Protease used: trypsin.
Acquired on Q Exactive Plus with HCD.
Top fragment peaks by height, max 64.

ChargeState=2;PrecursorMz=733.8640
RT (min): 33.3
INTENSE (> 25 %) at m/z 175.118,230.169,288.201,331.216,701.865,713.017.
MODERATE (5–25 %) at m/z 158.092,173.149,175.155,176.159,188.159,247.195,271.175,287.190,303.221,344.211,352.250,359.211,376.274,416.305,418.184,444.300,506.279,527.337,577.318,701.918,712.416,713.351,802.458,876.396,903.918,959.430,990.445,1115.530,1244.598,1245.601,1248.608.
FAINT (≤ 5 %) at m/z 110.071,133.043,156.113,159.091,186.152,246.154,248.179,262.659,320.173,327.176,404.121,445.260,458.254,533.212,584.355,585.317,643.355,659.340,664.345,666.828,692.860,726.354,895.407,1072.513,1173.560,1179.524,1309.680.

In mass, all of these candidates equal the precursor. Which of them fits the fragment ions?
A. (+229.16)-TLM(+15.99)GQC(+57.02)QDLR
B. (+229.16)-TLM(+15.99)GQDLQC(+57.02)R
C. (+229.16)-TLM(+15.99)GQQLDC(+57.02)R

Option A. The number of matched b and y ions is 6 for A, 4 for B and 4 for C.

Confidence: 99%
Annotation:
* 288.20 = y(2)
* 701.87 = precursor-CH4SO(2+)
* 230.17 = tag ion
* 175.12 = y(1)
* 331.22 = b(1)
* 1115.53 = b(8)-CH4SO
* 303.22 = a(1)
* 444.30 = b(2)
* 158.09 = y(1)-NH3
* 527.34 = b(3)-CH4SO
* 416.31 = a(2)
* 959.43 = y(8)-CH4SO
* 876.40 = y(7)
* 712.42 = b(5)-CH4SO
* 271.18 = y(2)-NH3
* 1072.51 = y(9)-CH4SO
* 404.12 = internal C(+57.02)QD
* 133.04 = imm(C(cam))
* 1179.52 = b(8)
* 584.36 = b(4)-CH4SO